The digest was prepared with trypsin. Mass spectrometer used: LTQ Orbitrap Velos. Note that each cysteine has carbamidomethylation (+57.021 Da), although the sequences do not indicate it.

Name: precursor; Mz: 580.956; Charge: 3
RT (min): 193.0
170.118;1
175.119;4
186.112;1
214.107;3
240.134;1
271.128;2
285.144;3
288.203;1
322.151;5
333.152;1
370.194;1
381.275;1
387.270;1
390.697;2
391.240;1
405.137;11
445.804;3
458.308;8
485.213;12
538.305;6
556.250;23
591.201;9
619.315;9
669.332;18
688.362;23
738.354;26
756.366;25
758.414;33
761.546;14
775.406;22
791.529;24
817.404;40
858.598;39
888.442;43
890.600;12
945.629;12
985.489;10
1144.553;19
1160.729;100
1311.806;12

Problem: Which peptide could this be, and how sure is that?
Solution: (ac)-AAHYAISPAEDDAVIR
Posterior probability: 0.99
Not ruled out: none found

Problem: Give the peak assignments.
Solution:
175.12	y1
288.20	y2
322.15	b3
387.27	y3
458.31	y4
485.21	b4
556.25	b5
669.33	b6
688.36	y6
738.35	b7-18
756.37	b7
817.40	y7
888.44	y8
985.49	y9

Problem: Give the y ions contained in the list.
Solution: y1, y2, y3, y4, y6, y7, y8 and y9.

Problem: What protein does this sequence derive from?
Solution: THO complex subunit 7 (LOC112292091, A9TN93), residues 2 to 17.